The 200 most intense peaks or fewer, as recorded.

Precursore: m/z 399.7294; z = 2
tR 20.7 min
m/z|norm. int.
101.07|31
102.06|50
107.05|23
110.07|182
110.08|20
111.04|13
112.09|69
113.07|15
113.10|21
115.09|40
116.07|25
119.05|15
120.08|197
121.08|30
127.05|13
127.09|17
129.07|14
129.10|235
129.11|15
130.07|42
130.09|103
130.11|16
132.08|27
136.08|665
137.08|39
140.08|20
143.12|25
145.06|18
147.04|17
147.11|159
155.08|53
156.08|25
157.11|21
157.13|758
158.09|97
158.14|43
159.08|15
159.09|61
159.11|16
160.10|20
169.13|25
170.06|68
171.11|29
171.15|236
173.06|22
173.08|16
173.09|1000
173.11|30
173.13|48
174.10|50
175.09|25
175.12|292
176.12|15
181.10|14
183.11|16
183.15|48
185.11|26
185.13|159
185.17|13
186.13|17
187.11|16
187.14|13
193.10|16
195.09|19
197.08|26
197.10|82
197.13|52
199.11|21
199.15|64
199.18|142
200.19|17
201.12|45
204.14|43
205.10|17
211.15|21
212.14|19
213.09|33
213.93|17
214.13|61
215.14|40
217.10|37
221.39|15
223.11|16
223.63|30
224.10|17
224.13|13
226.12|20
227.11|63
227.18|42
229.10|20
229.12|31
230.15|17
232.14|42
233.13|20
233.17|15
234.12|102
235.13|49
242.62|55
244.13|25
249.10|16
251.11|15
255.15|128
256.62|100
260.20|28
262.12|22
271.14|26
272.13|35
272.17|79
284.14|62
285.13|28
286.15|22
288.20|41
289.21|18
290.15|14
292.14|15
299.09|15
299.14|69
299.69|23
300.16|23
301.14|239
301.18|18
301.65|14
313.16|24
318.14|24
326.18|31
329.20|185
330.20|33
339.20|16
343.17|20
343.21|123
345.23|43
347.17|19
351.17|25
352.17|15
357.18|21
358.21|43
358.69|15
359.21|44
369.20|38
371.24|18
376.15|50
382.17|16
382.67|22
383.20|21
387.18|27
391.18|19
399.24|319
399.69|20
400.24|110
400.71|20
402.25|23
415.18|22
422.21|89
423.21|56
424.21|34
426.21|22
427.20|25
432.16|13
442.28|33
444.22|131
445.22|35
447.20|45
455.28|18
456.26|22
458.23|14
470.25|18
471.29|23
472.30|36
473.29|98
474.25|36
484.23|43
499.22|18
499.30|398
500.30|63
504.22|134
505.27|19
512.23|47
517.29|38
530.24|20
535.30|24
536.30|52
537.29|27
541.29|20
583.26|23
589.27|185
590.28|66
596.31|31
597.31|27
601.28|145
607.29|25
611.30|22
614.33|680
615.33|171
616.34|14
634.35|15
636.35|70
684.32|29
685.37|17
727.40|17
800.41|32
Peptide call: AIDGVAPR (prob. 99%)
Mods: none
Calculated mass: 797.4396 Da
Precursor error: +5.9 ppm
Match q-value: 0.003
Protein: 5'-3' exoribonuclease 2 (XRN2, Q9H0D6)
Organism: Homo sapiens
Precursor neutral mass: 797.444 Da
Fragment ions: 112.09 immonium R-NH3, 129.11 immonium R, 157.13 a(2), 158.09 y(1)-NH3, 158.14 a(2) M+1, 175.12 y(1), 176.12 y(1) M+1, 185.13 b(2), 255.15 y(2)-NH3, 272.13 int(DGV), 272.17 y(2), 300.16 b(3), 326.18 y(3)-NH3, 343.21 y(3), 357.18 b(4), 442.28 y(4), 499.30 y(5), 500.30 y(5) M+1, 596.31 y(6)-H2O, 614.33 y(6), 615.33 y(6) M+1, 616.34 y(6) M+2

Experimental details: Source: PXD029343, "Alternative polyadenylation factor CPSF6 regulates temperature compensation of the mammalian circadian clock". Organism(s): Homo sapiens. The study asks how knockdown of the polyadenylation factor CPSF6 alters temperature compensation of the circadian clock in human U-2 OS cells. Control (non-silencing shRNA) and CPSF6 knockdown cells were grown at 32, 37 and 39 °C in four replicates each. Proteomes were compared alongside 3′-end RNA-seq. Sample conditions: strain: U-2 OS; material: cells. Digestion was done with trypsin. Peptides were fragmented with HCD and the spectra were recorded on Q Exactive HF.